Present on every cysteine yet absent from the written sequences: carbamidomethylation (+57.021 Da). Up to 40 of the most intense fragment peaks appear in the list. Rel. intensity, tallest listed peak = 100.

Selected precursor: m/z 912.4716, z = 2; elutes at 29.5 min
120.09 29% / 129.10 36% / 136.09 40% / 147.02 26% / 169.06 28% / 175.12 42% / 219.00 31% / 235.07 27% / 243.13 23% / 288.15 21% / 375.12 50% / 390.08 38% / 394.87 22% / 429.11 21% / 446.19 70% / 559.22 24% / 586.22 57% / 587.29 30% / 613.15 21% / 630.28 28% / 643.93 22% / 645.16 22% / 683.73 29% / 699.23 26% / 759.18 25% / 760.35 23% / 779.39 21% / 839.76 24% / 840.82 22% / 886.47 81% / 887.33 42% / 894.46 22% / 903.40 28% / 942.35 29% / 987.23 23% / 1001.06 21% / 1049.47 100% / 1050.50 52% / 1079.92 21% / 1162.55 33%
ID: LEM(ox)ASNLYQQALASLR
Confidence in the match: 99%
Modified residues: oxidation on M3; Calculated mass: 1822.9247 Da; Intensity explained: 54%; From protein: Integrator complex subunit 7 (defl, Q9VT41); Taxon: Drosophila melanogaster
Fragment ions:
120.09 29% ? / 129.10 36% ? / 136.09 40% imm(Y) / 147.02 26% ? / 169.06 28% ? / 175.12 42% y1 / 219.00 31% ? / 235.07 27% ? / 243.13 23% b2 / 288.15 21% y2 / 375.12 50% y3 / 390.08 38% b3 / 394.87 22% ? / 429.11 21% y4-NH3 / 446.19 70% y4 / 559.22 24% y5 / 586.22 57% ? / 587.29 30% ? / 613.15 21% ? / 630.28 28% y6 / 643.93 22% ? / 645.16 22% b6-NH3 / 683.73 29% ? / 699.23 26% ? / 759.18 25% ? / 760.35 23% ? / 779.39 21% ? / 839.76 24% ? / 840.82 22% ? / 886.47 81% y8 / 887.33 42% y8 isotope / 894.46 22% ? / 903.40 28% precursor-H2O(2+) / 942.35 29% ? / 987.23 23% ? / 1001.06 21% ? / 1049.47 100% y9 / 1050.50 52% y9 isotope / 1079.92 21% ? / 1162.55 33% y10

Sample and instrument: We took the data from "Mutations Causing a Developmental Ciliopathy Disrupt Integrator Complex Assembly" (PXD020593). Species listed for the study: Drosophila melanogaster and Homo sapiens. Digestion of the proteins employed trypsin. Instrument of acquisition: Orbitrap Fusion. Fragment m/z values are accurate only to about 0.5.